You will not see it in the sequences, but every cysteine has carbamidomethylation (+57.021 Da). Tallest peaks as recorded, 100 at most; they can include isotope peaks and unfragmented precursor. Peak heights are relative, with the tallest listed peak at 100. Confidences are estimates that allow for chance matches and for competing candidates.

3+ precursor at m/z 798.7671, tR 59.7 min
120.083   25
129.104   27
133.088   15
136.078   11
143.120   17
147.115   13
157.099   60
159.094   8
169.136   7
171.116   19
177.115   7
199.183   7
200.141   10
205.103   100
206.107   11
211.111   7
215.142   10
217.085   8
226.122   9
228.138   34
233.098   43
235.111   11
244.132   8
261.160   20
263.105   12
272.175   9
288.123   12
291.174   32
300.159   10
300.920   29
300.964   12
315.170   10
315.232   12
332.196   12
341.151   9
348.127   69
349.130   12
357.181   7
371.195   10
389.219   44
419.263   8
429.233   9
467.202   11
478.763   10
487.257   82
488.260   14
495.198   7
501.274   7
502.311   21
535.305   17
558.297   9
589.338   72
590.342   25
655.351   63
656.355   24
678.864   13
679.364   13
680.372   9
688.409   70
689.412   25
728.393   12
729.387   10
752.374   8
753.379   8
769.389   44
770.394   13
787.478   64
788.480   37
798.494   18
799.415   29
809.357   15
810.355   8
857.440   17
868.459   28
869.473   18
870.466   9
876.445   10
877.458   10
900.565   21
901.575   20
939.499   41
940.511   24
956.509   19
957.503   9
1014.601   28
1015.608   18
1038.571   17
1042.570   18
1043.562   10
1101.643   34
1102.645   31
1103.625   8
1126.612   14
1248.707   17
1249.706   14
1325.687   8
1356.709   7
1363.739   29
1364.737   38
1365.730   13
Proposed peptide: VQSSVLNEVITDAVAVNPAPQDK
Confidence: 0.99
Could also be: none in contention
Mods: none
Molecular formula: C103H172N28O37
Explained intensity: 28%
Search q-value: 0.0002
Protein match: GTPase Der (der, A0A1D2JX04)
Location: 354-376
Order not fixed by the main ion series: V1-Q2, S4-V5, L6-N7, T11-A13, P20-D22
Marked peaks:
147.115: y1
487.257: y4
244.132: y4(2+)
558.297: y5
655.351: y6
769.389: y7
868.459: y8
939.499: y9
1038.571: y10
1325.687: y13
228.138: b2
315.170: b3
501.274: b5
728.393: b7
857.440: b8
956.509: b9
1356.709: b13
129.104: y1-H2O
752.374: y7-NH3
211.111: b2-NH3
200.141: a2
288.123: int(TDA)
341.151: int(PQD)
357.181: int(LNE)
488.260: y4 iso1
656.355: y6 iso1
753.379: y7-NH3 iso1
770.394: y7 iso1
940.511: y9 iso1
Probably co-isolated: TMDFSNLVVSLGANK, 2+, precursor 798.42. Ions: b2 233.098, y2 261.160, y3 332.196, b3 348.127, y4 389.219, b4 495.198, y6 589.338, y7 688.409, y8 787.478, b7 809.357, y9 900.565, y10 1014.601, y11 1101.643, y12 1248.707, y13 1363.739

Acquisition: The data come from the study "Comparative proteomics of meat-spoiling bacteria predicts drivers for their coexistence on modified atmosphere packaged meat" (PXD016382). Sample conditions: material: bacterial cells; medium: meat simulation medium; time: exponential growth phase. Proteins were subjected to digestion with trypsin. MS/MS on Q Exactive HF-X, fragmentation by HCD.